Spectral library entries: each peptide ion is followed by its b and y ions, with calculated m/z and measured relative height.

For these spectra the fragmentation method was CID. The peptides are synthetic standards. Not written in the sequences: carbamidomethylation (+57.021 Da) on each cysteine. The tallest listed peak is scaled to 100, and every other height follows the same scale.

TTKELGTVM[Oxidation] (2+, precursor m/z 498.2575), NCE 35
- 166.053 = 32% y1
- 203.103 = 12% b2
- 265.122 = 20% y2
- 315.676 = 1% b6^2+
- 331.198 = 4% b3
- 366.169 = 8% y3
- 415.735 = 2% b8^2+
- 423.191 = 32% y4
- 447.734 = 4% y8^2+
- 460.240 = 10% b4
- 536.275 = 8% y5
- 573.324 = 100% b5
- 630.346 = 10% b6
- 665.317 = 12% y6
- 731.393 = 20% b7
- 793.412 = 38% y7
- 830.462 = 61% b8

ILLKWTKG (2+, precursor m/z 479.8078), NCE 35
- 204.134 = 5% y2
- 227.175 = 42% b2
- 234.681 = 4% b4^2+
- 305.182 = 4% y3
- 310.182 = 1% y5^2+
- 340.259 = 6% b3
- 366.724 = 24% y6^2+
- 423.266 = 36% y7^2+
- 442.292 = 8% b7^2+
- 468.354 = 4% b4
- 491.261 = 19% y4
- 619.356 = 28% y5
- 654.434 = 3% b5
- 732.440 = 100% y6
- 755.481 = 10% b6
- 845.524 = 9% y7

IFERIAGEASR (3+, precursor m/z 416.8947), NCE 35
- 175.119 = 1% y1
- 261.160 = 7% b2
- 262.151 = 2% y2
- 295.648 = 1% y6^2+
- 330.197 = 1% b5^2+
- 333.188 = 4% y3
- 352.190 = 5% y7^2+
- 365.716 = 5% b6^2+
- 430.241 = 4% y8^2+
- 458.748 = 2% b8^2+
- 462.231 = 2% y4
- 494.762 = 100% y9^2+
- 519.252 = 9% y5
- 568.296 = 41% y10^2+
- 590.289 = 2% y6
- 659.388 = 1% b5

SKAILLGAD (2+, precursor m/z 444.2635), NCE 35
- 134.045 = 10% y1
- 205.082 = 6% y2
- 216.134 = 10% b2
- 262.103 = 34% y3
- 287.171 = 2% b3
- 313.715 = 1% b6^2+
- 342.226 = 2% b7^2+
- 375.187 = 53% y4
- 377.745 = 17% b8^2+
- 400.255 = 83% b4
- 488.271 = 100% y5
- 513.340 = 53% b5
- 601.356 = 9% y6
- 626.424 = 74% b6
- 672.393 = 18% y7
- 683.445 = 8% b7
- 754.482 = 32% b8

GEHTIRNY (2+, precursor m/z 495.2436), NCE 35
- 213.093 = 1% b4^2+
- 296.124 = 6% y2
- 324.130 = 15% b3
- 347.685 = 4% b6^2+
- 402.212 = 100% y6^2+
- 404.707 = 24% b7^2+
- 425.178 = 10% b4
- 452.225 = 18% y3
- 466.733 = 6% y7^2+
- 538.262 = 4% b5
- 565.309 = 20% y4
- 666.357 = 50% y5
- 694.363 = 10% b6
- 803.416 = 6% y6
- 808.406 = 1% b7

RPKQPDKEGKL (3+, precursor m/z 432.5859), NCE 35
- 132.102 = 5% y1
- 254.161 = 28% b2
- 255.661 = 16% b4^2+
- 287.682 = 7% y5^2+
- 317.218 = 14% y3
- 345.195 = 2% y6^2+
- 361.701 = 47% b6^2+
- 382.256 = 47% b3
- 393.721 = 49% y7^2+
- 446.261 = 5% y4
- 490.270 = 23% b8^2+
- 510.315 = 35% b4
- 518.780 = 7% b9^2+
- 521.798 = 9% y9^2+
- 570.325 = 9% y10^2+
- 574.356 = 35% y5
- 582.828 = 100% b10^2+
- 689.383 = 2% y6
- 722.394 = 12% b6
- 786.436 = 35% y7